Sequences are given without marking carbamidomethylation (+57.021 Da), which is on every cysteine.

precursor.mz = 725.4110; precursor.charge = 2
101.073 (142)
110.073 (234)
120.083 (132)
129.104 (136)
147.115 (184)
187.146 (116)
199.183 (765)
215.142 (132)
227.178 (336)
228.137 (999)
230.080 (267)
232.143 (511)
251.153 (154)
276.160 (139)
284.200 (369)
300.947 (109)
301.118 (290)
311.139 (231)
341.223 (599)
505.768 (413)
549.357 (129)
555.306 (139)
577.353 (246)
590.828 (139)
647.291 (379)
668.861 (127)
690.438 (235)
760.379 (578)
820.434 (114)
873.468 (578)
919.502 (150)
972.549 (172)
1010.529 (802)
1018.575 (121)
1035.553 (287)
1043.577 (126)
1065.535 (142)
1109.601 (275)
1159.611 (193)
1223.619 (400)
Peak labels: y2 = 232.143 | y6 = 760.379 | y7 = 873.468 | y8 = 1010.529 | y8++ = 505.768 | y9 = 1109.601 | y9++ = 555.306 | b2 = 228.137 | b3 = 341.223 | b5 = 577.353 | b6 = 690.438 | a5 = 549.357 | int. LI-CO = 199.183 | int. LI = 227.178 | int. HL = 251.153 | imm H = 110.073
Candidate: LNIVHLIWNDGR
Match confidence: secure
Monoisotopic mass: 1448.7888 Da
Mass error: +12.8 ppm
Bonds covered: 6 of 11
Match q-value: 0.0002
Precursor neutral mass: 1448.807 Da
Probably mixed in: DNAMVVVITNMDK, 2+, precursor 725.37. Ions: y1 = 147.115 | b2 = 230.080 | b3 = 301.118 | y7 = 820.434 | y8 = 919.502 | y9 = 1018.575

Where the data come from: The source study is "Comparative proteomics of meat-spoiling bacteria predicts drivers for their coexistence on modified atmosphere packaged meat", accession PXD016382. Sample conditions: material: bacterial cells; medium: meat simulation medium; time: exponential growth phase. Cleavage enzyme: trypsin. MS/MS on Q Exactive HF-X, fragmentation by HCD.